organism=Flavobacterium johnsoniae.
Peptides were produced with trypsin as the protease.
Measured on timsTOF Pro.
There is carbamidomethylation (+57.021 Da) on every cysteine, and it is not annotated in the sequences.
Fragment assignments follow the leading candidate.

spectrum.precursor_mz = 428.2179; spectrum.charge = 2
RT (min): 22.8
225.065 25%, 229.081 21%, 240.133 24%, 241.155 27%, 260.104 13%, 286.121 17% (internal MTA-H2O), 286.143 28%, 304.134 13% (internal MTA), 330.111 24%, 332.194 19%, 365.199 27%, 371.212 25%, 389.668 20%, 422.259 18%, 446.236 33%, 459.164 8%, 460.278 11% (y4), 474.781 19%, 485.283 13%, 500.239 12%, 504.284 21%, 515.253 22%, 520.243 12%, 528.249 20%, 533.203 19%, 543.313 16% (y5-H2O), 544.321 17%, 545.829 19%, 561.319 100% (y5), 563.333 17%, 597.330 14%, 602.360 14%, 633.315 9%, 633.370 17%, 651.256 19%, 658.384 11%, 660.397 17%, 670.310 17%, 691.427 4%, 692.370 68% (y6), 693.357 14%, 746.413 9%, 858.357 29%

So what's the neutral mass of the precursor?
The expression (m/z − 1.00728) × 2 evaluates to 854.421 Da.

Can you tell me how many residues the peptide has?
The peptide is 7 residues long.

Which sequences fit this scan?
{"YMTALEK": "95%"}

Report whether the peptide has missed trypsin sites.
Zero.

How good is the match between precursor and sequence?
Error +0.5 ppm vs. calculated m/z 428.2177.